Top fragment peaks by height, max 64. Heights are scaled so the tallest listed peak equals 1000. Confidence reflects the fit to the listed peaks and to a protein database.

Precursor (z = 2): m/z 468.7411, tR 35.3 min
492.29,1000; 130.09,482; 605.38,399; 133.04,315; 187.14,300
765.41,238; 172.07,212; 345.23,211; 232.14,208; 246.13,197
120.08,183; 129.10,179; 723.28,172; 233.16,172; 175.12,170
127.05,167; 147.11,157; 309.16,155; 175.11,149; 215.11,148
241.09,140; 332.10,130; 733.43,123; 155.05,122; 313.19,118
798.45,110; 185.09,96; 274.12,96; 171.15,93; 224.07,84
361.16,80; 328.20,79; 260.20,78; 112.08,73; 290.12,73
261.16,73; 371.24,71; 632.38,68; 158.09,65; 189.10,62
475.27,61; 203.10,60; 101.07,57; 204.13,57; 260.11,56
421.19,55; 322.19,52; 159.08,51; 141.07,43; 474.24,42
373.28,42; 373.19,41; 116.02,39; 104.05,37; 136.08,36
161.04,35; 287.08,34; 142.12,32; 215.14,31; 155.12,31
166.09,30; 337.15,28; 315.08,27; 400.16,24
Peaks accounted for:
- Imm-F, 120.08
- Imm-C(cam), 133.04
- b(2)-NH3, 155.05
- y(1)-NH3, 158.09
- b(2), 172.07
- y(1), 175.12
- y(2)-NH3, 215.11
- y(2), 232.14
- int. IF-CO, 233.16
- int. C[Carbamidomethyl]I-CO, 246.13
- int. IF, 261.16
- int. C[Carbamidomethyl]I, 274.12
- b(3)-NH3, 315.08
- y(3)-NH3, 328.20
- b(3), 332.10
- y(3), 345.23
- int. C[Carbamidomethyl]IF, 421.19
- y(4)-NH3, 475.27
- y(4), 492.29
- y(5), 605.38
- y(6), 765.41
Best hit: GNC[Carbamidomethyl]IFIGR
P(correct): 0.99
Modified residues: carbamidomethylation on C3 | Theoretical neutral mass: 935.4647 Da | Backbone bonds with an ion: 6 of 7 | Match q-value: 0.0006 | Precursor neutral mass: 935.468 Da | Order taken from the database: G1-N2

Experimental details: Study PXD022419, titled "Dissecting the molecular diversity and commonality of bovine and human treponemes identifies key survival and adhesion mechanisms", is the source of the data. The peptides result from digestion with trypsin. The spectra were recorded on Q Exactive.